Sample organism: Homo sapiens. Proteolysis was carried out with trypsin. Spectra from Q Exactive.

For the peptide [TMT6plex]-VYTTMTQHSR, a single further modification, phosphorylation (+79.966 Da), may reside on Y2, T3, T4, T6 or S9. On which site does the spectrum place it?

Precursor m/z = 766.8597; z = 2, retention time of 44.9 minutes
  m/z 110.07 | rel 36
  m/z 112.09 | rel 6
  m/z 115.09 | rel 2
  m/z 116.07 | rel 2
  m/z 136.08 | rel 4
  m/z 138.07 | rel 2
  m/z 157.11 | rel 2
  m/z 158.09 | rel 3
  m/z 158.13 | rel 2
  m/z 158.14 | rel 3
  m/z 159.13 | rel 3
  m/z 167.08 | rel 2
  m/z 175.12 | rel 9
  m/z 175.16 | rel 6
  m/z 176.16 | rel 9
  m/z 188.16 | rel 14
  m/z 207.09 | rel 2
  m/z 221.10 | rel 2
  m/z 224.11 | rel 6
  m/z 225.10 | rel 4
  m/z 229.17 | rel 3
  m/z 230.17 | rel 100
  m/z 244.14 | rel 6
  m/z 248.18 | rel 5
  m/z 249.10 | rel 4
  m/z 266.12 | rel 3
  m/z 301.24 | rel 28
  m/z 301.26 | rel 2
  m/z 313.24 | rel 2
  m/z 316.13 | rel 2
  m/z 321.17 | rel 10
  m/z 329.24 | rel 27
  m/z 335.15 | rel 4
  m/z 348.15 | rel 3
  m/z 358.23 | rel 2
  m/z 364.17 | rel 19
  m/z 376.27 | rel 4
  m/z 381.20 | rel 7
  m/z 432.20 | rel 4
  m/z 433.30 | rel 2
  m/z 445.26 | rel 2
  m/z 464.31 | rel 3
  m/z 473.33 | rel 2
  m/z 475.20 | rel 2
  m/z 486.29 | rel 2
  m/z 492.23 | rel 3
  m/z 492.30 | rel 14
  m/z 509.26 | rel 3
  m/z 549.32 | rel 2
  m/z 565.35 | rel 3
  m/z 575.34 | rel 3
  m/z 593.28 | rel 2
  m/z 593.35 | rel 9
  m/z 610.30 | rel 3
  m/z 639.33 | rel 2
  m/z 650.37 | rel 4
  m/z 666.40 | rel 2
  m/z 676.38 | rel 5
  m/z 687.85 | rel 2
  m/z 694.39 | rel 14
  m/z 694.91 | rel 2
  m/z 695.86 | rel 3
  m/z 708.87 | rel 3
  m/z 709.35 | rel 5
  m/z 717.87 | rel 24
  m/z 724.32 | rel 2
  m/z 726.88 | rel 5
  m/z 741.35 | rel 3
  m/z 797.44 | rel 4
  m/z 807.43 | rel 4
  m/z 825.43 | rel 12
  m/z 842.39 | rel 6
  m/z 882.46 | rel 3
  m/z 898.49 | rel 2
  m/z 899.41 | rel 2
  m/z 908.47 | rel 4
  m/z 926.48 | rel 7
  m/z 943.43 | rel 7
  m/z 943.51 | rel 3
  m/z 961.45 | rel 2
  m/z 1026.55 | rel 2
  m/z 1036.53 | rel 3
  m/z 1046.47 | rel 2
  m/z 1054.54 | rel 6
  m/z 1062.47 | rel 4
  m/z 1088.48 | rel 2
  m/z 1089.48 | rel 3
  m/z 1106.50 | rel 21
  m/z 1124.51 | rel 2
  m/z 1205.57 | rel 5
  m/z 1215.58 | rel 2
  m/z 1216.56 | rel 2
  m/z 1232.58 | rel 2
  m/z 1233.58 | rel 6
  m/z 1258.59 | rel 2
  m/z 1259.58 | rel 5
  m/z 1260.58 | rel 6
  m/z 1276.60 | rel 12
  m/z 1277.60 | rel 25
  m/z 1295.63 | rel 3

The modification is on S9: [TMT6plex]-VYTTMTQHS[Phospho]R. ion(s): b6 at 926.48 and b7 at 1054.54 | fits: S9 | does not fit: T6. Localization to S9 is in line with b4 at 694.39, b5 at 825.43 and b6 at 926.48; localization to T4 is not. ion(s): b3 at 593.35, b4 at 694.39 and b5 at 825.43 | fits: S9 | does not fit: T3.

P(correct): 99%
Annotation: imm. H 110.07; imm. R-NH3 112.09; imm. Y 136.08; y1-H2O 157.11; y1-NH3 158.09; y1 175.12; intact tag 230.17; y2-H3PO4 244.14; internal QH 266.12; a1 301.24; b1 329.24; y3-H3PO4 381.20; a2 464.31; b2 492.30; y4-H3PO4 509.26; a3 565.35; b3-H2O 575.34; b3 593.35; y5-H3PO4 610.30; a4 666.40; b4-H2O 676.38; b4 694.39; p-H3PO4^2 717.87; y6-H3PO4 741.35; a5 797.44; b5-H2O 807.43; b5 825.43; y7-H3PO4 842.39; a6 898.49; b6-H2O 908.47; b6 926.48; y8-H3PO4 943.43; a7 1026.55; b7-H2O 1036.53; b7 1054.54; y9-H3PO4 1106.50